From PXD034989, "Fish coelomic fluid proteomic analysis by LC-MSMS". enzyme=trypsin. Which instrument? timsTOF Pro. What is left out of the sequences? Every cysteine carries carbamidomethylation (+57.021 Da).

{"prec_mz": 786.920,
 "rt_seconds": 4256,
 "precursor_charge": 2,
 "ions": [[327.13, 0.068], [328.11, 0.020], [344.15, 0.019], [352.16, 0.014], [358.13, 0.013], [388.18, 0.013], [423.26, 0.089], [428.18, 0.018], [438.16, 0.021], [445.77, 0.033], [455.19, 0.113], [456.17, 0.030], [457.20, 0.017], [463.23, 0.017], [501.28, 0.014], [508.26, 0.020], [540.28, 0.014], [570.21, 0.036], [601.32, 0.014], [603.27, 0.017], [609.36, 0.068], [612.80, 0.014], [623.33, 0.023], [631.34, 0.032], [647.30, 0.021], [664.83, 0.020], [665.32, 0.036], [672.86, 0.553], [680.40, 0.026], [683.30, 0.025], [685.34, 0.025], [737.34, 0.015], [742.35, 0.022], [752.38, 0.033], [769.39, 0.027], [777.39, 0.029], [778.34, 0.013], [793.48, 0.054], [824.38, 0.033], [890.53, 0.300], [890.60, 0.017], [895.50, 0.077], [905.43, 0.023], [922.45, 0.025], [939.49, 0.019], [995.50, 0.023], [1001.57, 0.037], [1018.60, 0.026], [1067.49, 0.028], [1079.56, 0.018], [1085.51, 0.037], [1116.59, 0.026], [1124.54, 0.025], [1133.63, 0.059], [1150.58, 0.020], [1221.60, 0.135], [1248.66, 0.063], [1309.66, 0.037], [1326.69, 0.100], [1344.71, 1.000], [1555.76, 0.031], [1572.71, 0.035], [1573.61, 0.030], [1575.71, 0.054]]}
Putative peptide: DLPNDQPLASVYIK
Probability correct: 99%
Chemical formula: C71H113N17O23
Monoisotopic mass: 1571.8195 Da
Bonds covered: 8 of 13
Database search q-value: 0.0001
Observed mass: 1571.825 Da
Peak identities:
423.26	y3
609.36	y5
680.40	y6
793.48	y7
890.53	y8
445.77	y8++
1018.60	y9
1133.63	y10
1344.71	y12
672.86	y12++
683.30	b6
1150.58	b11
1001.57	y9-NH3
501.28	y9-NH3++
1116.59	y10-NH3
1326.69	y12-H2O
327.13	int(PND)
358.13	int(NDQ)
455.19	int(PNDQ)
631.34	int(PLASVY)
Looks chimeric with: FGFPEGSVELYAEK/2 at m/z 786.88, with y5 623.33, y6 752.38, y9 995.50, y10 1124.54, y11 1221.60